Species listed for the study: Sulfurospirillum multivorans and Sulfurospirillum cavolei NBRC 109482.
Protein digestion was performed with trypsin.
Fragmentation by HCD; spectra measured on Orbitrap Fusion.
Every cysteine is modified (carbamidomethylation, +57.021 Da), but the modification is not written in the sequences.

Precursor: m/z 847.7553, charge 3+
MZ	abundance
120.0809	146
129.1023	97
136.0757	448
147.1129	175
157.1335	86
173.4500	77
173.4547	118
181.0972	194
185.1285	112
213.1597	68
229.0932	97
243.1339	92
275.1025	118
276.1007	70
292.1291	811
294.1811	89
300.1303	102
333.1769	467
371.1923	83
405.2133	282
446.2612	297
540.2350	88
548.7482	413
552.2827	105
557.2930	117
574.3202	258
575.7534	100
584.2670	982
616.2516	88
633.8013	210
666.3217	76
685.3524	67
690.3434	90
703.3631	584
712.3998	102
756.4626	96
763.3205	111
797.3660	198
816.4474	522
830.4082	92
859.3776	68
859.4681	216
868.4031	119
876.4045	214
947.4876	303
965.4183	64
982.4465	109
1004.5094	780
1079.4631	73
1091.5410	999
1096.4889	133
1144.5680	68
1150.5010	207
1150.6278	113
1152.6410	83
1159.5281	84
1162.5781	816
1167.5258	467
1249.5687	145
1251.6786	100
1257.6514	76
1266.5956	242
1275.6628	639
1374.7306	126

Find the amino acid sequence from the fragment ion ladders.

The neutral mass of the precursor (m/z 847.7553, 3+) is 2540.244 Da.

y series from the C-terminal end, starting value H2O + H+ (19.018):
y1 147.1129: +128.0951 = K
y? 333.1769: +186.0640 = possibly W, or A + D, or E + G (order not shown)
y? 446.2612: +113.0843 = L/I
y? 574.3202: +128.0590 = Q
y? 703.3631: +129.0429 = E
y? 816.4474: +113.0843 = L/I
y? 947.4876: +131.0402 = M
y? 1004.5094: +57.0218 = G
y? 1091.5410: +87.0316 = S
y? 1162.5781: +71.0371 = A
y? 1275.6628: +113.0847 = L/I
y? 1374.7306: +99.0678 = V
Between the last y ion and the whole peptide (MH+): 1166.52 = residues not identified by this step

Take a proton (1.007) as the start and read the b series from the N-terminus:
b2 292.1291: +291.1218 = possibly Q + Y (order not shown)
b3 405.2133: +113.0842 = L/I
b4 552.2827: +147.0694 = F
b5 666.3217: +114.0390 = N
b6 797.3660: +131.0443 = M
b7 868.4031: +71.0371 = A
b8 982.4465: +114.0434 = N
b9 1096.4889: +114.0424 = N
b10 1167.5258: +71.0369 = A
b11 1266.5956: +99.0698 = V

That gives [gap 291.1218]LFNMANNAVLASGMLEQL[gap 186.0640]K; these steps do not settle the rest. Any L could be I.

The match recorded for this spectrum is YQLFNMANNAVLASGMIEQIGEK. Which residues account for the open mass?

Gap 291.1218 -> YQ (291.122)
Gap 186.0640 -> GE (186.064)
Its calculated mass is 2540.240 Da, and the precursor gives 2540.244.

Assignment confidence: confident, 99%
Peak assignments: {"147.1129": "y1", "333.1769": "y3", "446.2612": "y4", "574.3202": "y5", "703.3631": "y6", "816.4474": "y7", "947.4876": "y8", "1004.5094": "y9", "1091.5410": "y10", "1162.5781": "y11", "1275.6628": "y12", "1374.7306": "y13", "292.1291": "b2", "405.2133": "b3", "552.2827": "b4", "666.3217": "b5", "797.3660": "b6", "868.4031": "b7", "982.4465": "b8", "1096.4889": "b9", "1167.5258": "b10", "1266.5956": "b11", "129.1023": "y1-H2O", "557.2930": "y5-NH3", "685.3524": "y6-H2O", "1144.5680": "y11-H2O", "1257.6514": "y12-H2O", "275.1025": "b2-NH3", "965.4183": "b8-NH3", "1079.4631": "b9-NH3", "1150.5010": "b10-NH3", "1249.5687": "b11-NH3", "157.1335": "int LA-CO", "185.1285": "int LA", "213.1597": "int VL", "229.0932": "int NN", "243.1339": "int IE", "276.1007": "int SGM", "300.1303": "int ANN", "371.1923": "int IEQ", "120.0809": "imm F", "136.0757": "imm Y"}